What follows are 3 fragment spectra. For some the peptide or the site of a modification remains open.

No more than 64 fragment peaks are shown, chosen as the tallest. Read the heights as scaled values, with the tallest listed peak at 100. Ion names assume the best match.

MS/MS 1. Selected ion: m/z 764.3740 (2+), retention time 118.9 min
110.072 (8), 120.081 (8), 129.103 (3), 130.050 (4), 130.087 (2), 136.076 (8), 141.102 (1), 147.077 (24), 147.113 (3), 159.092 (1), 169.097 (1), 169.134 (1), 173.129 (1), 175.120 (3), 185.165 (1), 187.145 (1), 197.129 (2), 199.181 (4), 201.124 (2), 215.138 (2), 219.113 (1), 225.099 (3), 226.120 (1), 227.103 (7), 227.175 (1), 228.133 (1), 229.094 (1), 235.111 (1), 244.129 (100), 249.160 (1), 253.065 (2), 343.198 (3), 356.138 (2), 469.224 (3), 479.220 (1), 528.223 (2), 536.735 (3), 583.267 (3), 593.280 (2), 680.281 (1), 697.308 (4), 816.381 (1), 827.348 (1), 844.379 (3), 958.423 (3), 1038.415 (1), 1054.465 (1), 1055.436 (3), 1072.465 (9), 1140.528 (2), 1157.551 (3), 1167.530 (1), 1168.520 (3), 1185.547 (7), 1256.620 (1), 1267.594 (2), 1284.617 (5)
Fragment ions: imm. H = 110.07, imm. F = 120.08, y1-NH3 = 130.05, y1 = 147.08, int(VP-CO) = 169.13, int(VP) = 197.13, b2 = 225.10, y2-H2O = 226.12, y2-NH3 = 227.10, int(LN) = 228.13, int(NN) = 229.09, y2 = 244.13, y3 = 343.20, b3 = 356.14, b4 = 469.22, b9-NH3^2+ = 528.22, b9^2+ = 536.74, b5 = 583.27, b10^2+ = 593.28, b6-NH3 = 680.28, b6 = 697.31, a7 = 816.38, b7-NH3 = 827.35, b7 = 844.38, b8 = 958.42, b9-NH3 = 1055.44, b9 = 1072.47, a10 = 1157.55, b10-H2O = 1167.53, b10-NH3 = 1168.52, b10 = 1185.55, a11 = 1256.62, b11-NH3 = 1267.59, b11 = 1284.62
Suggested sequence: HSMLNNFNNIVPQ (prob. 99%)
Mods: none
Intensity explained: 83%
Peptide ends: one end was not made by the enzyme

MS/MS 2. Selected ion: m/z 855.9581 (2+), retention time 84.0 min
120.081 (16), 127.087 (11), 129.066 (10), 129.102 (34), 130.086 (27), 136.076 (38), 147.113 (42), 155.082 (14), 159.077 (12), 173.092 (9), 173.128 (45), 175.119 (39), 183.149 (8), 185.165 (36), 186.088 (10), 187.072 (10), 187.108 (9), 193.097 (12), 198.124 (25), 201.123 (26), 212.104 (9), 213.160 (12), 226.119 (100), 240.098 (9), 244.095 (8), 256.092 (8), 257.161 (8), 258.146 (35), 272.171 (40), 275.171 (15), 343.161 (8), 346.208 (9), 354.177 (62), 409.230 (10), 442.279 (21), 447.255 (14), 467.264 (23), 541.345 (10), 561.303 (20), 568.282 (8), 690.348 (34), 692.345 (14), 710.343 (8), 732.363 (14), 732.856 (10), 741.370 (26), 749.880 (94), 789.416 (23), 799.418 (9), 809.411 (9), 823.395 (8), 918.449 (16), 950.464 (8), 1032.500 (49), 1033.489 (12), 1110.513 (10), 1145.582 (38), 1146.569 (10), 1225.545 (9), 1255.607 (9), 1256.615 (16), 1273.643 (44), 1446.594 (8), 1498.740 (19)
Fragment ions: y1-H2O = 129.10, y1-NH3 = 130.09, y1 = 147.11, int(TA-H2O) = 155.08, int(TA) = 173.09, a2 = 185.17, int(PQ-CO) = 198.12, b2 = 213.16, int(PQ) = 226.12, int(NE) = 244.10, y2-H2O = 257.16, y2-NH3 = 258.15, y2 = 275.17, int(NEV) = 343.16, y3 = 346.21, int(PQQ) = 354.18, y4 = 447.26, int(PQQL) = 467.26, y5 = 561.30, y6 = 690.35, y12-H2O^2+ = 692.35, y13-NH3^2+ = 741.37, y13^2+ = 749.88, y7 = 789.42, y14^2+ = 799.42, y8 = 918.45, y9 = 1032.50, y10 = 1145.58, y11-H2O = 1255.61, y11-NH3 = 1256.62, y11 = 1273.64, y13 = 1498.74
Suggested sequence: IVPQQLNEVENTAQK (prob. 99%)
Mods: none
Intensity explained: 66%
Peptide ends: one end was not made by the enzyme

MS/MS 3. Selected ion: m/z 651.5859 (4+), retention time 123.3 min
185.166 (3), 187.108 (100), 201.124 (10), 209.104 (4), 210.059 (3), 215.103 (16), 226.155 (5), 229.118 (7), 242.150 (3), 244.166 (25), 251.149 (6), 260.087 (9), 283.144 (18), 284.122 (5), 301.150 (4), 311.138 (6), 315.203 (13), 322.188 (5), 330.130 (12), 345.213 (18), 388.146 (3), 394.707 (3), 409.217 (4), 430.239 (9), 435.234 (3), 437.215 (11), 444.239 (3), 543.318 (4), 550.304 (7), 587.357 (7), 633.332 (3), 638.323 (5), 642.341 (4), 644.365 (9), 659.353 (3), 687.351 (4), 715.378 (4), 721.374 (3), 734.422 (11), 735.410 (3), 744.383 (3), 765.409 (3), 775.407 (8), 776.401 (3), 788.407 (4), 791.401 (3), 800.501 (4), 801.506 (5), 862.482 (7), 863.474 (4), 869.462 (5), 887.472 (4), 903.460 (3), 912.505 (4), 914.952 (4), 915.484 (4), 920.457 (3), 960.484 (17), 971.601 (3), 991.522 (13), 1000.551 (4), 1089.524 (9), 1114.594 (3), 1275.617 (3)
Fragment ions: a2 = 187.11, int(TV) = 201.12, int(AH) = 209.10, b2 = 215.10, y2-H2O = 226.16, int(DL) = 229.12, y2 = 244.17, int(HI) = 251.15, int(DAP) = 284.12, b8^3+ = 301.15, y3 = 315.20, int(LAH) = 322.19, b3 = 330.13, int(DLAH) = 437.22, y5 = 543.32, y11^2+ = 638.32, y6 = 644.37, y7 = 775.41, y8 = 903.46, b16^2+ = 914.95, y16^2+ = 920.46, y9 = 960.48, y10 = 1089.52, y11 = 1275.62
Suggested sequence: DVDLAHIHTVINK[Carboxymethyl]EGQMTIDAPK (prob. 75%)

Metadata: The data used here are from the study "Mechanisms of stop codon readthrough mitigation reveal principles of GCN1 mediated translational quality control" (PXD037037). Species in the dataset: Caenorhabditis elegans and Homo sapiens. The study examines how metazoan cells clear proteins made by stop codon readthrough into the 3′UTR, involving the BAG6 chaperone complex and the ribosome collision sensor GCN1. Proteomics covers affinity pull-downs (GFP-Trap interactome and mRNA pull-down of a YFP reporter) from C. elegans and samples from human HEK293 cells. Peptides were generated by digestion with trypsin. Peptides were fragmented with HCD and the spectra were recorded on Q Exactive HF.